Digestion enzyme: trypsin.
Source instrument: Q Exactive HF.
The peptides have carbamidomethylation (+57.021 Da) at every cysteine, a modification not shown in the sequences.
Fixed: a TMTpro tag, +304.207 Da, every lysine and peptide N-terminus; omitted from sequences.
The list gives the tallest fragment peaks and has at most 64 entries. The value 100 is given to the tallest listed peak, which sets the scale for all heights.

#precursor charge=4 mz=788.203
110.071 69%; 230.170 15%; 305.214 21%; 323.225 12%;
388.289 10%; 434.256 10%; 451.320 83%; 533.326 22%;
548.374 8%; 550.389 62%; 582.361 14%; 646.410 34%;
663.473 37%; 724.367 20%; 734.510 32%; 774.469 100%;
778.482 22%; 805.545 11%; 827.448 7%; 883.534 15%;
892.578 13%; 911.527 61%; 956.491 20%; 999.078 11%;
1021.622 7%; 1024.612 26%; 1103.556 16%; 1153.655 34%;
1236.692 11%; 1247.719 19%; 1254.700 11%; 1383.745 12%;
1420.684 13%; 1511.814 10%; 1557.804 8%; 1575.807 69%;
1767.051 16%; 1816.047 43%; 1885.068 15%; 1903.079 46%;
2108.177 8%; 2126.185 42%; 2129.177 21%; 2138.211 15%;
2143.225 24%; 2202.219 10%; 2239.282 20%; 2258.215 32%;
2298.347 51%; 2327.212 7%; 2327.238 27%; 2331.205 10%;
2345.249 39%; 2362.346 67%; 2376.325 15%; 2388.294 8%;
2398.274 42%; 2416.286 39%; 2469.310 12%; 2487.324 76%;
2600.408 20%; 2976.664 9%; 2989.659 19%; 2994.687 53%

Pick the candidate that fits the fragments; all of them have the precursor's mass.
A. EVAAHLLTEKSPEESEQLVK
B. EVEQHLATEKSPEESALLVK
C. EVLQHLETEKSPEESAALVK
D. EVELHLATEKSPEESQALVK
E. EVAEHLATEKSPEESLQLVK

Option C: EVLQHLETEKSPEESAALVK.

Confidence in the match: 99%
Annotated peaks: 774.469 -> b4, 451.320 -> y1, 2487.324 -> b17, 110.071 -> imm. H, 550.389 -> y2, 911.527 -> b5, 1903.079 -> b11, 1816.047 -> b10, 2398.274 -> b16-H2O, 2126.185 -> y14, 2345.249 -> b15, 2416.286 -> b16, 663.473 -> y3, 646.410 -> b3, 1153.655 -> b7, 2258.215 -> b14, 734.510 -> y4, 2327.238 -> b15-H2O, 1024.612 -> b6, 533.326 -> b2, 2129.177 -> b13, 305.214 -> intact tag, 2600.408 -> b18, 2239.282 -> y15, 1247.719 -> y9, 1767.051 -> y11, 1885.068 -> b11-H2O, 883.534 -> a5, 2376.325 -> y16, 892.578 -> y6, 1383.745 -> b9, 2469.310 -> b17-H2O, 999.078 -> y13^2, 1236.692 -> b8-H2O, 805.545 -> y5, 1254.700 -> b8, 434.256 -> b1, 2108.177 -> y14-H2O, 2388.294 -> a16, 1021.622 -> y7